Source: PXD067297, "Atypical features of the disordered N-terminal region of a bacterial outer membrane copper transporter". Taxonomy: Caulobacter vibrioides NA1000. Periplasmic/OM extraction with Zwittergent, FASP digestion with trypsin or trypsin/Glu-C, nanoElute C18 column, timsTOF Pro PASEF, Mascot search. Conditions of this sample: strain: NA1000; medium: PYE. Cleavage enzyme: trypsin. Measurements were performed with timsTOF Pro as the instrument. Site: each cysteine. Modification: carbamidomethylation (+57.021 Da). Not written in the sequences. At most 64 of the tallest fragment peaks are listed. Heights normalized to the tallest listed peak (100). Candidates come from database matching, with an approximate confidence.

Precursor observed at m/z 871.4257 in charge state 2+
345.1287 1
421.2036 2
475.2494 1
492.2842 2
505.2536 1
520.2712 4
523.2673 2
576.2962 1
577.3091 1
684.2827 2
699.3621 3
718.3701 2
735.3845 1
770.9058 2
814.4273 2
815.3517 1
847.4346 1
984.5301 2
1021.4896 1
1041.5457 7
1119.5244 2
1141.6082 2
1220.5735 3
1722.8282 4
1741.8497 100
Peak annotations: 523.27 = y5; 814.43 = y7 +YK; 984.53 = y9 +GI; 1041.55 = y10 +G; 699.36 = y13 2+ +QEV; 815.35 = b9; 505.25 = y5-H2O; 684.28 = b7-NH3; 1741.85 = parent
Top hit: SDAAQEVGGIYKSGGFR 0.90
Formula: C75H116N22O26
Monoisotopic mass: 1740.8431 Da
Precursor mass error: -3.6 ppm
Explained intensity: 79%
From protein: SH3 domain protein (CCNA_03169, A0A0H3CAX6)
Precursor neutral mass: 1740.837 Da
Likely interfering peptide: SGLYVTSDAQAAAAAESK, 2+, precursor 870.42. Ions: 576.30 = y6; 718.37 = y8; 1119.52 = y12; 1220.57 = y13